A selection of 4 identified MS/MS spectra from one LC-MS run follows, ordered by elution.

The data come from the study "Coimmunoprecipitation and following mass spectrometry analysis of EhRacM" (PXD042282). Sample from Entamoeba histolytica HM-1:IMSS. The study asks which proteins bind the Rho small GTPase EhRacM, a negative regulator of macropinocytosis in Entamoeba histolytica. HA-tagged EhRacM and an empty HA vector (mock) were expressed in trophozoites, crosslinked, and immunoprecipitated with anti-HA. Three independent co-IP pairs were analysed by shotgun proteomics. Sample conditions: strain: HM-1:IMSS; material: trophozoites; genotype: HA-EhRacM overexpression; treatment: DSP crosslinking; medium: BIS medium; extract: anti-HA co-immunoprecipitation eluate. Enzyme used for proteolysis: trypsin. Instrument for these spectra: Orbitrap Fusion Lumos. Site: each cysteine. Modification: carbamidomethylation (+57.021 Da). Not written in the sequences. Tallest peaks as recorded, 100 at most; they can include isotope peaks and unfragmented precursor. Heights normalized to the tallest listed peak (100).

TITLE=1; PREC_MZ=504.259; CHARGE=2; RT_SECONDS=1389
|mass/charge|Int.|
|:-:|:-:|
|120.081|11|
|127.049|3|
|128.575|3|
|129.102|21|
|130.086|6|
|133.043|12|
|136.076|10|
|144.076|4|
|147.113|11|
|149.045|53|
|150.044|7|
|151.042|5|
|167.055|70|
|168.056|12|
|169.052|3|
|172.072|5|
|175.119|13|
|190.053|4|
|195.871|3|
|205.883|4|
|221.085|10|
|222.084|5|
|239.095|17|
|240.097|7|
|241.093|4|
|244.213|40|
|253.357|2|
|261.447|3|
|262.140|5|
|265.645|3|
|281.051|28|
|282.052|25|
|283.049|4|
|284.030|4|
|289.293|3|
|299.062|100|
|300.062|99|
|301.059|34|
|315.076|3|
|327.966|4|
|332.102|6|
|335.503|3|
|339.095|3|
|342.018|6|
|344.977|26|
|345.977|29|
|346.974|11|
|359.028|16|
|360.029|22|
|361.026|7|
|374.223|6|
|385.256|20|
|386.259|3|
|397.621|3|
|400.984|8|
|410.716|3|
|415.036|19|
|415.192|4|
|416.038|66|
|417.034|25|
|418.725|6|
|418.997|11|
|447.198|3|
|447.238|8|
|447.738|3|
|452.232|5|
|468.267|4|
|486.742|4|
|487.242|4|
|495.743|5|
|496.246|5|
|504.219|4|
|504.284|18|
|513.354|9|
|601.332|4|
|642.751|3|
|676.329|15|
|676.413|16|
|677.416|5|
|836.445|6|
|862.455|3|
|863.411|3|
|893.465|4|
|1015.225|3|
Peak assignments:
385.26: y3
676.41: y5
175.12: y1
133.04: C(cam) immonium
136.08: Y immonium
513.35: y4
447.24: y7²⁺
418.73: y6²⁺
836.45: y6
332.10: b3
172.07: b2
677.42: y5 M+1
496.25: prec-NH3²⁺ M+1
495.74: prec-NH3²⁺
893.47: y7
144.08: a2
386.26: y3 M+1
315.08: b3-NH3
447.74: y7²⁺ M+1
Best hit: NGCYKPLR, strong

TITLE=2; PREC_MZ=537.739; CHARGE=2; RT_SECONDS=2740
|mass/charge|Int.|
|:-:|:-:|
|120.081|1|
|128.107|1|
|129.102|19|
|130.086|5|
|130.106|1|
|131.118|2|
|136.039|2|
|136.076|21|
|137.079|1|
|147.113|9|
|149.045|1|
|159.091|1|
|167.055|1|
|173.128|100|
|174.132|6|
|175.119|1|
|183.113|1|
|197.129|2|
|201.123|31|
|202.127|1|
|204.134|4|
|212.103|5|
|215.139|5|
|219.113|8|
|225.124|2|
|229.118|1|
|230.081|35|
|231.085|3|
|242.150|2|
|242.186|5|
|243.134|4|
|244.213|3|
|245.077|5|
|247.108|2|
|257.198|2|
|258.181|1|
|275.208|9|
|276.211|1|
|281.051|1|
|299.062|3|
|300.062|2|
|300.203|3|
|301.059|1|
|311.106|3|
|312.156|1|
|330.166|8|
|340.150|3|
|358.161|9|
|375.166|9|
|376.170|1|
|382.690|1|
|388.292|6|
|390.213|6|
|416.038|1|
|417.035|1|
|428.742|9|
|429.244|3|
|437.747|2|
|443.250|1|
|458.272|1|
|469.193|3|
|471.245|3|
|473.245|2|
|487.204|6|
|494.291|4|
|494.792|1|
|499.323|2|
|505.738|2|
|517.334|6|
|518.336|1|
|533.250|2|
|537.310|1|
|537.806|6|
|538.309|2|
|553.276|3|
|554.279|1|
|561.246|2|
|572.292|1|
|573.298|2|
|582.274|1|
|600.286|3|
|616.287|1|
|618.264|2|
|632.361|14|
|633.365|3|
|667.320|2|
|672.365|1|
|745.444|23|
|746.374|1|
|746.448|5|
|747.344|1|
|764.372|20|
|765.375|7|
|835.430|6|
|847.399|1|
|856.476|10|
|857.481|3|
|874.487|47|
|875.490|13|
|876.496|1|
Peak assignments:
136.08: Y immonium
764.37: y6
129.10: y1-H2O
147.11: y1
765.38: y6 M+1
390.21: y3
130.09: y1-NH3
204.13: y2
553.28: y4
311.11: b2
667.32: y5
247.11: b2-CH4SO
505.74: prec-CH4SO²⁺
554.28: y4 M+1
382.69: y6²⁺
159.09: W immonium
137.08: Y immonium M+1
130.11: y1-H2O M+1
747.34: y6-NH3
Best hit: YM(ox)PNYWGK, strong

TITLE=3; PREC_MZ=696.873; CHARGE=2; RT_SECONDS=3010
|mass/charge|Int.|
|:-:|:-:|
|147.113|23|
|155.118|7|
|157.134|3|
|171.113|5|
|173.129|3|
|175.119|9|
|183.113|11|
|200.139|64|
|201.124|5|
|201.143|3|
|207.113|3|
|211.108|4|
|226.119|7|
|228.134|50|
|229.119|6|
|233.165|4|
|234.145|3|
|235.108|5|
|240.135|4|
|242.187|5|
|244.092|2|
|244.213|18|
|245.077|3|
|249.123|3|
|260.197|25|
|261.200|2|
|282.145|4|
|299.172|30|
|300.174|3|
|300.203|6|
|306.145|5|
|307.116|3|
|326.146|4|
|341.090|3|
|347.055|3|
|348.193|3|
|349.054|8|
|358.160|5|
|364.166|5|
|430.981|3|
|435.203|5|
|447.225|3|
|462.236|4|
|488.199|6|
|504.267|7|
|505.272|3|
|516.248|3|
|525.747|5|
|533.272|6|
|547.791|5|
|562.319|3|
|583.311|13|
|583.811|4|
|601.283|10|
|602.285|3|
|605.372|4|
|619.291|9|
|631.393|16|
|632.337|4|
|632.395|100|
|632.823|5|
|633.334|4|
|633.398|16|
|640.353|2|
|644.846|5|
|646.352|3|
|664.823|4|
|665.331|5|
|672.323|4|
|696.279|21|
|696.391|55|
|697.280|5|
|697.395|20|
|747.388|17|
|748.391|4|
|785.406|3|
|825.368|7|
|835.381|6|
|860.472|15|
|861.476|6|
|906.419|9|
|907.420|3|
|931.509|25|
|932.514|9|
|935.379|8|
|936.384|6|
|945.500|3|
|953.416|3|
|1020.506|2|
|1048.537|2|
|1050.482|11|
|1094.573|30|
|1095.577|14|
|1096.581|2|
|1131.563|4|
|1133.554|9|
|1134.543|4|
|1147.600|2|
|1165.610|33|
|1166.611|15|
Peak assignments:
200.14: a2
228.13: b2
1165.61: y10
299.17: b3
1094.57: y9
260.20: y2
931.51: y8
147.11: y1
747.39: y6
1166.61: y10 M+1
860.47: y7
1095.58: y9 M+1
583.31: y10²⁺
601.28: y5-H2O
619.29: y5
1133.55: b10
932.51: y8 M+1
504.27: y4
533.27: b5
861.48: y7 M+1
488.20: internal-KDED
229.12: internal-DL
358.16: internal-EDL
547.79: y9²⁺
242.19: y2-H2O
306.15: internal-AYA
235.11: internal-AY
201.12: internal-DL-CO
748.39: y6 M+1
583.81: y10²⁺ M+1
282.15: b3-NH3
462.24: b4
211.11: b2-NH3
207.11: internal-AY-CO
516.25: b5-NH3
201.14: a2 M+1
300.17: b3 M+1
348.19: internal-LAY
646.35: b6
245.08: internal-DE
505.27: y4 M+1
602.29: y5-H2O M+1
1096.58: y9 M+2
1147.60: y10-H2O
261.20: y2 M+1
Best hit: NLAYAIKDEDLK, very strong

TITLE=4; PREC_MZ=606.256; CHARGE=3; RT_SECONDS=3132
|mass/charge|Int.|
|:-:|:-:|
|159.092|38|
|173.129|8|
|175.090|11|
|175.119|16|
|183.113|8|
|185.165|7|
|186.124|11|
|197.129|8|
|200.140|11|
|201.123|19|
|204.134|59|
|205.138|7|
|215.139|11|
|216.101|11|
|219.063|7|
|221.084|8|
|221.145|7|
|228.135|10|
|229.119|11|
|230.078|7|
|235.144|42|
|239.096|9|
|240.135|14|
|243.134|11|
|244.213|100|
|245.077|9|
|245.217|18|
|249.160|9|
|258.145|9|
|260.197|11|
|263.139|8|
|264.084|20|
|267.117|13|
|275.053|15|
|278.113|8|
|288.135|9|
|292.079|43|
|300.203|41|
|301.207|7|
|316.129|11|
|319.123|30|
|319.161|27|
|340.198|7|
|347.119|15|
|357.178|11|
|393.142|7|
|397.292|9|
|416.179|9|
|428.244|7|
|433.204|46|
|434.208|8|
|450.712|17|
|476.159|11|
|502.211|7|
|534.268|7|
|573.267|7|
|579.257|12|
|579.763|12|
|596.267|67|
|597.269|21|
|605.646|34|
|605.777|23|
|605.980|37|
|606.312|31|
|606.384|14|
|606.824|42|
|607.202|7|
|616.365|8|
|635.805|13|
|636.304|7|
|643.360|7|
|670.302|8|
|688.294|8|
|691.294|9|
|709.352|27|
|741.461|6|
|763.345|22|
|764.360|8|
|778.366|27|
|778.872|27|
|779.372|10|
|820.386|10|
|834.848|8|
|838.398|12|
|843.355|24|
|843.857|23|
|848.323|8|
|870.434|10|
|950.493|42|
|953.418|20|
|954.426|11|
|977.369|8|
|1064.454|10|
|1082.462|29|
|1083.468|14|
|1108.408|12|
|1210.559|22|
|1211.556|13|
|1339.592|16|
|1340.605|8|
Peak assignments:
596.27: y5
204.13: y2
433.20: y4
292.08: b2
159.09: W immonium
1082.46: y9
319.16: y3
709.35: y6
843.36: y13²⁺
843.86: y13²⁺ M+1
1210.56: y10
763.35: y12²⁺
597.27: y5 M+1
264.08: a2
953.42: y8
1339.59: y11
1083.47: y9 M+1
1211.56: y10 M+1
838.40: y7
1108.41: b8
476.16: internal-CWE
186.12: y2-H2O
954.43: y8 M+1
1064.45: y9-H2O
820.39: y7-H2O
416.18: y4-NH3
670.30: y11²⁺
1340.61: y11 M+1
834.85: y13-NH3²⁺
434.21: y4 M+1
573.27: internal-WEKE
393.14: internal-YND
205.14: y2 M+1
502.21: internal-EKED
Best hit: MCWEKEDELYNDGK, very strong